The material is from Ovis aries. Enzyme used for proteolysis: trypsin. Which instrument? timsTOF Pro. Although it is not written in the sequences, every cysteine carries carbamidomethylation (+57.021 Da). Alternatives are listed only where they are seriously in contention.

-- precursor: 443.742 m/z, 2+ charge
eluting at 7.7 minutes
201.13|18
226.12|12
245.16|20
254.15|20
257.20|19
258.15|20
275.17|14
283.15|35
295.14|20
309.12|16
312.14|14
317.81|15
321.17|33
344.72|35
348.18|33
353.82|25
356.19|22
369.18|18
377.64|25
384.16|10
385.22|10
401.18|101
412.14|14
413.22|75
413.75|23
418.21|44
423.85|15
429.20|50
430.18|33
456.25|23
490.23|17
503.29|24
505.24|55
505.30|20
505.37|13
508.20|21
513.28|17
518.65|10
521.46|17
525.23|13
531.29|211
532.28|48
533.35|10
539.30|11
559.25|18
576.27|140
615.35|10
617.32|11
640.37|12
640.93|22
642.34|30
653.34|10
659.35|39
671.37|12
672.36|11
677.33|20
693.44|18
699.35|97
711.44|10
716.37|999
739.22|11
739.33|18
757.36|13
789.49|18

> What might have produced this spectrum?
* AVGQLNER (very strong)

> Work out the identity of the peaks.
{"y6": 716.37, "y4": 531.29, "y3-NH3": 401.18, "y6-NH3": 699.35, "internal-GQLN": 413.22, "y3": 418.21, "y5": 659.35, "y5-H2O++": 321.17, "b4": 356.19, "y4-H2O": 513.28}

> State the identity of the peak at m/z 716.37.
You are looking at y6 at m/z 716.37, which corresponds to the last 6 residues (GQLNER), charge 1+.

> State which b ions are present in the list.
b4.